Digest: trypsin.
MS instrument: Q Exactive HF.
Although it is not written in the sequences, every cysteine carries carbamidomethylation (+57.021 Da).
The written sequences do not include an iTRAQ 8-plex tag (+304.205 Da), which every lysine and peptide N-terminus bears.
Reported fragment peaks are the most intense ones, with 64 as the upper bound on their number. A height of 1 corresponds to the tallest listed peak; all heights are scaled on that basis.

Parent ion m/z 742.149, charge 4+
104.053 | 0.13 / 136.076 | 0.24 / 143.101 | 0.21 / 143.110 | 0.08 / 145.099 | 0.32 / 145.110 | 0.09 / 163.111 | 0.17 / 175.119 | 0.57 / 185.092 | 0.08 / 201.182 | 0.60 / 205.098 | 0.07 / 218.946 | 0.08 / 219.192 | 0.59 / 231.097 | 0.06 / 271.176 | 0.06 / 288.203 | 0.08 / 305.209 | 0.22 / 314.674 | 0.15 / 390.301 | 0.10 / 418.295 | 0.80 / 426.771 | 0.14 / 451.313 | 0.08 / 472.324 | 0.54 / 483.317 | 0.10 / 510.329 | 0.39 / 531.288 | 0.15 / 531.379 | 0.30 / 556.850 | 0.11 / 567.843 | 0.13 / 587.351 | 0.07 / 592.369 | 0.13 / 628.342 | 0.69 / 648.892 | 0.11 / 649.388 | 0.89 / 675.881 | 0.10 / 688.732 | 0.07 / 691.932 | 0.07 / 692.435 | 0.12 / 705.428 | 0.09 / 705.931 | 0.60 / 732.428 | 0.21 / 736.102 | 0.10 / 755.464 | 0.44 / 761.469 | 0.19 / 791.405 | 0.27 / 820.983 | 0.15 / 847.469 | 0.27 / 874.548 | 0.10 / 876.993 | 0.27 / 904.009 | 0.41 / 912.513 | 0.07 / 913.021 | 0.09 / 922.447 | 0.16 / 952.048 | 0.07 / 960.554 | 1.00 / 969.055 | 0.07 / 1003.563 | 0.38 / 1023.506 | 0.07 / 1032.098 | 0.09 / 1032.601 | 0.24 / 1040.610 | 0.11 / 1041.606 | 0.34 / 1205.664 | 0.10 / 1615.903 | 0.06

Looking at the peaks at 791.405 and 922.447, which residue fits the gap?
The gap comes to 131.042. The residue that fits is methionine (M), residue mass 131.040.

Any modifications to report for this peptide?
Negative.

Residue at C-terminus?
That is arginine (R).

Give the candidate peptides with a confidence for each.
KDLFANIVMSGGTTMYPGIADR
Confidence in the match: almost certain

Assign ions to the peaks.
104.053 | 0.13 [imm(M)] / 136.076 | 0.24 [imm(Y)] / 143.101 | 0.21 [unknown] / 143.110 | 0.08 [unknown] / 145.099 | 0.32 [unknown] / 145.110 | 0.09 [unknown] / 163.111 | 0.17 [unknown] / 175.119 | 0.57 [y1] / 185.092 | 0.08 [unknown] / 201.182 | 0.60 [unknown] / 205.098 | 0.07 [unknown] / 218.946 | 0.08 [unknown] / 219.192 | 0.59 [unknown] / 231.097 | 0.06 [unknown] / 271.176 | 0.06 [unknown] / 288.203 | 0.08 [unknown] / 305.209 | 0.22 [unknown] / 314.674 | 0.15 [y6^2+] / 390.301 | 0.10 [unknown] / 418.295 | 0.80 [unknown] / 426.771 | 0.14 [b2^2+] / 451.313 | 0.08 [unknown] / 472.324 | 0.54 [unknown] / 483.317 | 0.10 [b3^2+] / 510.329 | 0.39 [unknown] / 531.288 | 0.15 [y5] / 531.379 | 0.30 [unknown] / 556.850 | 0.11 [b4^2+] / 567.843 | 0.13 [unknown] / 587.351 | 0.07 [unknown] / 592.369 | 0.13 [b5^2+] / 628.342 | 0.69 [y6] / 648.892 | 0.11 [unknown] / 649.388 | 0.89 [b6^2+] / 675.881 | 0.10 [unknown] / 688.732 | 0.07 [unknown] / 691.932 | 0.07 [unknown] / 692.435 | 0.12 [unknown] / 705.428 | 0.09 [unknown] / 705.931 | 0.60 [b7^2+] / 732.428 | 0.21 [unknown] / 736.102 | 0.10 [unknown] / 755.464 | 0.44 [b8^2+] / 761.469 | 0.19 [unknown] / 791.405 | 0.27 [y7] / 820.983 | 0.15 [b9^2+] / 847.469 | 0.27 [unknown] / 874.548 | 0.10 [unknown] / 876.993 | 0.27 [unknown] / 904.009 | 0.41 [unknown] / 912.513 | 0.07 [b12-H2O^2+] / 913.021 | 0.09 [b12-H2O^2+ isotope] / 922.447 | 0.16 [y8] / 952.048 | 0.07 [unknown] / 960.554 | 1.00 [unknown] / 969.055 | 0.07 [unknown] / 1003.563 | 0.38 [unknown] / 1023.506 | 0.07 [unknown] / 1032.098 | 0.09 [unknown] / 1032.601 | 0.24 [unknown] / 1040.610 | 0.11 [unknown] / 1041.606 | 0.34 [unknown] / 1205.664 | 0.10 [unknown] / 1615.903 | 0.06 [unknown]
Probably co-isolated: LITELSEDKDAILR [z=3] - y2 288.203; y4 472.324; b2 531.379; y5 587.351; b4 761.469; b8 1205.664